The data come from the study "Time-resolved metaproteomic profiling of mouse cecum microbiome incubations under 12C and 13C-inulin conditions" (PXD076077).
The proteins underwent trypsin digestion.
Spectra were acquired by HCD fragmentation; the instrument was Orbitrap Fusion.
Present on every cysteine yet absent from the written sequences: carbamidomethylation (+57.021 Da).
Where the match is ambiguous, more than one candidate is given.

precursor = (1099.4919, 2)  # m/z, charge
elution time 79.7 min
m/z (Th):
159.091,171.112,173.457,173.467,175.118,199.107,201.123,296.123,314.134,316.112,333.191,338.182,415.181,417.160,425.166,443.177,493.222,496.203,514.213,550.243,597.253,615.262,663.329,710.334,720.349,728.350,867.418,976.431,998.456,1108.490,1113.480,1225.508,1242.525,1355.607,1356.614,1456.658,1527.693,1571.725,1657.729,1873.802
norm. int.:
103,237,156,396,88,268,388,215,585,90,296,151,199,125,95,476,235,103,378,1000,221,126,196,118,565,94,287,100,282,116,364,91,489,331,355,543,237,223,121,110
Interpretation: DIPTDEATLEDMFGIGCWK
Confidence in the match: 0.99
Other candidates: none close
Mods: only the fixed ones
Molecular formula: C96H144N22O33S2
Mass error: -0.7 ppm
Backbone bonds with an ion: 12 of 18
Stretches of unproven order: D1-E6, W18-K19
Peak labels: 159.091 [W immonium], 171.112 [int. GI], 199.107 [int. PT], 201.123 [a2], 296.123 [int. PTD-H2O], 314.134 [int. PTD], 316.112 [int. DEA], 333.191 [y2], 417.160 [int. TDEA], 443.177 [int. PTDE], 493.222 [y3], 514.213 [int. PTDEA], 550.243 [y4], 615.262 [int. PTDEAT], 663.329 [y5], 720.349 [y6], 867.418 [y7], 976.431 [y17-H2O^2], 998.456 [y8], 1113.480 [y9], 1225.508 [y10-NH3], 1242.525 [y10], 1355.607 [y11], 1356.614 [y11 13C], 1456.658 [y12], 1527.693 [y13]